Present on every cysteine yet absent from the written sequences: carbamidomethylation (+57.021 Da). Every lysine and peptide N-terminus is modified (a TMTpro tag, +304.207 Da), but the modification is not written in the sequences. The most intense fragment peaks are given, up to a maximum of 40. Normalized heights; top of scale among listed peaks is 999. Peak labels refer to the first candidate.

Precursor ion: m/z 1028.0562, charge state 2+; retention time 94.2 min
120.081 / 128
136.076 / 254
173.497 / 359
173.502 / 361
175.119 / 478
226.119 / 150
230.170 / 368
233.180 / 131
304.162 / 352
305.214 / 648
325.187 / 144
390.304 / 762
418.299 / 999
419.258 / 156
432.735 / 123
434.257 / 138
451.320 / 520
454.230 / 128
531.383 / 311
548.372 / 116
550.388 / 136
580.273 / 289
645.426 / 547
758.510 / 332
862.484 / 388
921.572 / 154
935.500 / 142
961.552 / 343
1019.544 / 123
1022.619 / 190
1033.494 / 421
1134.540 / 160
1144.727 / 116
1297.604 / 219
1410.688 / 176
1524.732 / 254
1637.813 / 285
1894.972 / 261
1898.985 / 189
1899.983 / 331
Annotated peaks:
175.119	y1 +R
304.162	y2 +E
580.273	y4 +FE
1033.494	y8
1134.540	y9 +T
1297.604	y10 +Y
1410.688	y11 +L
1524.732	y12 +N
1637.813	y13 +L
418.299	b1 +I
531.383	b2 +L
645.426	b3 +N
758.510	b4 +L
921.572	b5 +Y
1022.619	b6 +T
390.304	a1
1019.544	precursor-NH3++
325.187	PLN internal
454.230	PLNE internal
120.081	F immonium
136.076	Y immonium
305.214	tag ion
Proposed sequence: ILNLYTPLNEFEER
Probability correct: 99%
Formula: C88[13C]7H148N20[15N]2O28
Precursor mass error: -1.5 ppm
Matched intensity: 63%
Cleavages seen: 9 of 13
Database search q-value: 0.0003
Protein: Myosin Vb (Myo5b, A0ABK0L669)
Residues: 1933-1946

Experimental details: Sampled organism(s): Rattus norvegicus. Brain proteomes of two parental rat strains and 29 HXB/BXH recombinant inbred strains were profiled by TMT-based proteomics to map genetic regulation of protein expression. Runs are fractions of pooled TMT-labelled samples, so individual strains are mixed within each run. Conditions of this sample: material: whole brain. The digesting enzyme was trypsin. Instrument and fragmentation method: Orbitrap Fusion, HCD.